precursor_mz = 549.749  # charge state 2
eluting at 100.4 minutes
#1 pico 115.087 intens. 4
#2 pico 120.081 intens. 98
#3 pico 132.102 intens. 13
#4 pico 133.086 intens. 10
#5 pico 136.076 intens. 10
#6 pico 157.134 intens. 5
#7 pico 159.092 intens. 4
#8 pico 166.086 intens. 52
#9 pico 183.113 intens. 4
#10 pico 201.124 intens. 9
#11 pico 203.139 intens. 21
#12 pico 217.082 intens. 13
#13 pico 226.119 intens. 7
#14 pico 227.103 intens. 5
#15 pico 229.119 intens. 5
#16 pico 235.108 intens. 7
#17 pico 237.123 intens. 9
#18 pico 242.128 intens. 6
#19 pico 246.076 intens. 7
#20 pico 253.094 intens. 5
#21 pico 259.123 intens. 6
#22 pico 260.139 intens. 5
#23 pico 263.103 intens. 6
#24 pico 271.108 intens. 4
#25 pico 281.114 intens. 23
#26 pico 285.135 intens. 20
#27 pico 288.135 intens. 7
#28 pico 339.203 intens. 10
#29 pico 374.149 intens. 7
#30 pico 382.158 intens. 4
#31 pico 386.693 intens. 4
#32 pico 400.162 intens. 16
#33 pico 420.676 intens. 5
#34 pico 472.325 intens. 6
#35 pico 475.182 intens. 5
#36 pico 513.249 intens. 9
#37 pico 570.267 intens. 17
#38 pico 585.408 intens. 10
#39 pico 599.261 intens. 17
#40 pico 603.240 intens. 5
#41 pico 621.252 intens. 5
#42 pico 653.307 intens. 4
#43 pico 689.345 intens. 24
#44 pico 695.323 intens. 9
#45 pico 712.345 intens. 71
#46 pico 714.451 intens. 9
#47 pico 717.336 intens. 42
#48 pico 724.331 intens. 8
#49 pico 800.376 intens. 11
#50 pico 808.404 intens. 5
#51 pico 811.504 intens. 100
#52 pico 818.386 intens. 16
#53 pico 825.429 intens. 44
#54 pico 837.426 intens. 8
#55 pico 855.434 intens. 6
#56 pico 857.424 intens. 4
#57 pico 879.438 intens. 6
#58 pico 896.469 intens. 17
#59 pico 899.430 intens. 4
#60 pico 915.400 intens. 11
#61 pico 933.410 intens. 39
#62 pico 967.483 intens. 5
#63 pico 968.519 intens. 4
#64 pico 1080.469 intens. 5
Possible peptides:
1. FHDLGFTDF - 99%
Molecular formula: C53H67N11O15
Calculated mass: 1097.4818 Da
Backbone bonds with an ion: 7 of 8
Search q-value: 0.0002
Precursor neutral mass: 1097.483 Da
Stretches of unproven order: F1-H2
Fragment matches:
* 166.086 = y1 +F
* 281.114 = y2 +D
* 382.158 = y3 +T
* 285.135 = b2 +FH
* 400.162 = b3 +D
* 513.249 = b4 +L
* 570.267 = b5 +G
* 717.336 = b6 +F
* 818.386 = b7 +T
* 933.410 = b8 +D
* 263.103 = y2-H2O
* 800.376 = b7-H2O
* 915.400 = b8-H2O
* 689.345 = a6
* 120.081 = Imm-F
Likely also present: WTPELAILR/2 at m/z 549.82, with b2 288.135, y4 472.325, y5 585.408, y6 714.451, y7 811.504

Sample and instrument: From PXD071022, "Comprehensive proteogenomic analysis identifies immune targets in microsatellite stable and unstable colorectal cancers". The sample is from Homo sapiens. Conditions of this sample: material: primary tumor tissue (colon); clinical group: colorectal adenocarcinoma; extract: HLA class I peptides (W6/32 immunoprecipitation). Undigested sample; no protease applied. The instrument used was Orbitrap Ascend.